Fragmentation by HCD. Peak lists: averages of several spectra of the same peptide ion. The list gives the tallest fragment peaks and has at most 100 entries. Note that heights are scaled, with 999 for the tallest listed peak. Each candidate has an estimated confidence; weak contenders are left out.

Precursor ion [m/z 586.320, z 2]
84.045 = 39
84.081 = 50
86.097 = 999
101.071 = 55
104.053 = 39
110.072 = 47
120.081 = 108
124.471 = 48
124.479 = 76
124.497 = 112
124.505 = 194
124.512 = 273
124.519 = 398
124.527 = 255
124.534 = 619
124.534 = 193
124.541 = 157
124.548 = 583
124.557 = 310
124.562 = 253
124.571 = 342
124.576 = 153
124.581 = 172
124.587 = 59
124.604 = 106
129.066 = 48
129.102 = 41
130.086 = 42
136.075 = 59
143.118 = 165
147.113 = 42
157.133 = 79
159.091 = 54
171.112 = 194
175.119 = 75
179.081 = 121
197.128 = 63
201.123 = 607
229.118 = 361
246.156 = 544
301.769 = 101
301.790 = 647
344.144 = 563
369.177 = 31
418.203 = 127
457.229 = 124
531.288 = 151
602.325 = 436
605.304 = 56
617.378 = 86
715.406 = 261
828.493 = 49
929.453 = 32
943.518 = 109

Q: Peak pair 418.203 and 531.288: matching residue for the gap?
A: That is a gap of 113.085, so it matches leucine or isoleucine (L/I) (residue mass 113.084).

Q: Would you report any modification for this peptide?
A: No, none.

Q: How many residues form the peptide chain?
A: 11 amino acid residues.

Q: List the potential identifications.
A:
#1 DLDLLALGDAR - almost certain

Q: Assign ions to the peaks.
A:
- 86.097: L/I immonium
- 143.118: int(LG-CO)
- 171.112: int(LG)
- 175.119: y1
- 201.123: a2
- 229.118: b2
- 246.156: y2
- 344.144: b3
- 418.203: y4
- 457.229: b4
- 531.288: y5
- 602.325: y6
- 715.406: y7
- 828.493: y8
- 943.518: y9

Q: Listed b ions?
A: b2, b3 and b4.